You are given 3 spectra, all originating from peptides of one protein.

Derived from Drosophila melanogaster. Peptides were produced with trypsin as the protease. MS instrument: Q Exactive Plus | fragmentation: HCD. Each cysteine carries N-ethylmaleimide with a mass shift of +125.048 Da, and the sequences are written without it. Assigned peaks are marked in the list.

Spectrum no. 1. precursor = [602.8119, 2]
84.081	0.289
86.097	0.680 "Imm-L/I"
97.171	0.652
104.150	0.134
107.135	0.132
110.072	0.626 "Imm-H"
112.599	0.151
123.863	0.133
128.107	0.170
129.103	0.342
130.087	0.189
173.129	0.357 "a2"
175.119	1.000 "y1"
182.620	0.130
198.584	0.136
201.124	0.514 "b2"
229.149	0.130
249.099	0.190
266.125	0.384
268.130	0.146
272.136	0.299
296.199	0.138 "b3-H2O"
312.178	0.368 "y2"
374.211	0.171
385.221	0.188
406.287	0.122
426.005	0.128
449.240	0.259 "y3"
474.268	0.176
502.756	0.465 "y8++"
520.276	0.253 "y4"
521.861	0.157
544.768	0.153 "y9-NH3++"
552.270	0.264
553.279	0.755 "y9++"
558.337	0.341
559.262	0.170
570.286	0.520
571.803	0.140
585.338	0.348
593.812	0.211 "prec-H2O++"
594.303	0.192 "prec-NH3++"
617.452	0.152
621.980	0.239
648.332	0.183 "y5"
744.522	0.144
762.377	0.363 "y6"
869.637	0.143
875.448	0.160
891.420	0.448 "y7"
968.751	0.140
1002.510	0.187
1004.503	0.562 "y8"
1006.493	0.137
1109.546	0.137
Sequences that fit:
1) VTIENQAHHR (confidence 99%)

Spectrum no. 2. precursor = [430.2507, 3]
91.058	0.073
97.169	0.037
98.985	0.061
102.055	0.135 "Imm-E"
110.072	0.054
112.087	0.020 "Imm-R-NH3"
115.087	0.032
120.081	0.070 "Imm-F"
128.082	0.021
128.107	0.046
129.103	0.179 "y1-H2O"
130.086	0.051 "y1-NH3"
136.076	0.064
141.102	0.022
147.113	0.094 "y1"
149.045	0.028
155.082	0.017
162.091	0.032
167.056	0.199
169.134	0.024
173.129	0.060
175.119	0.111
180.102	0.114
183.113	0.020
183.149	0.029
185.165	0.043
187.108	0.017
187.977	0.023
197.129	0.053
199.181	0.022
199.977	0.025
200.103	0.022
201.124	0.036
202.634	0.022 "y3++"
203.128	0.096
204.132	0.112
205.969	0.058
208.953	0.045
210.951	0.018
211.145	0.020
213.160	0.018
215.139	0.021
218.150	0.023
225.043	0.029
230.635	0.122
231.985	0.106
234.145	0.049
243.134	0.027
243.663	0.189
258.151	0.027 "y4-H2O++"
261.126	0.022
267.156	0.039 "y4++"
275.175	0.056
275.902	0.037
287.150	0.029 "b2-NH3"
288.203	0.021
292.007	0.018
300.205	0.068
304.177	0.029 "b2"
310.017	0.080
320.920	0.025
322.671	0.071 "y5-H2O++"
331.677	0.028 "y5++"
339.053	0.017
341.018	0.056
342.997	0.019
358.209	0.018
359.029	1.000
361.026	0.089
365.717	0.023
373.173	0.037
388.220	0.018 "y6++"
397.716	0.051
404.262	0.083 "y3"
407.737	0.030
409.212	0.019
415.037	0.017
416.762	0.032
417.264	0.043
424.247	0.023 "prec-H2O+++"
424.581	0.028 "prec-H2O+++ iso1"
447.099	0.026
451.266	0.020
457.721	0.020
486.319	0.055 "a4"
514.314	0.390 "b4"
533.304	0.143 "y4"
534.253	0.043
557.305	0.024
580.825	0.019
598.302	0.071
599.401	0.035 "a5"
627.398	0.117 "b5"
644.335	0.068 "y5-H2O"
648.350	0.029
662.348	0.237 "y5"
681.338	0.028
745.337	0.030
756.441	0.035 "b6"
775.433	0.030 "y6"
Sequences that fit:
1) FRPIIEETRK (confidence 99%)

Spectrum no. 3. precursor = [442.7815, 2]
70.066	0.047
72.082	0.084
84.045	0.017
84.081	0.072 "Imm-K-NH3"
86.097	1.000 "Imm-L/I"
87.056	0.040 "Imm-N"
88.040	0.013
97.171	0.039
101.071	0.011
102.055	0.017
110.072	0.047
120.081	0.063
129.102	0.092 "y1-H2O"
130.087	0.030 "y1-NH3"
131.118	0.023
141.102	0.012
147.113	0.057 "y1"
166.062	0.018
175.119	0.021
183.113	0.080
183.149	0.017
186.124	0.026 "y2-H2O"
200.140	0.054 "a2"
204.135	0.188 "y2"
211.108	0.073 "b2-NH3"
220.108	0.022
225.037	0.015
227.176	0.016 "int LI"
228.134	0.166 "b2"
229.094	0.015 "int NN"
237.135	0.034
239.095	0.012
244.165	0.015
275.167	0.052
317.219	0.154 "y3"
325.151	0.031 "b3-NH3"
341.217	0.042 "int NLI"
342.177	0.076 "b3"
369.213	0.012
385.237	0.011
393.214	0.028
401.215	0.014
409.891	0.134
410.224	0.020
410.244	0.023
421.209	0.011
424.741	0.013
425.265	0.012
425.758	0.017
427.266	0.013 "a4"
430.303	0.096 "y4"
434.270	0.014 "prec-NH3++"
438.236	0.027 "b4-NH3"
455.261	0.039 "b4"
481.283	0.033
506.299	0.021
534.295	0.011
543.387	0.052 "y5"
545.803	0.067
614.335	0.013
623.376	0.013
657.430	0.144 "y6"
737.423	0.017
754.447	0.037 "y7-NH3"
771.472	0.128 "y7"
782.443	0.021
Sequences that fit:
1) LNNLILGK (confidence 99%)

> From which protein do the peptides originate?
non-specific serine/threonine protein kinase (sti, M9PI41).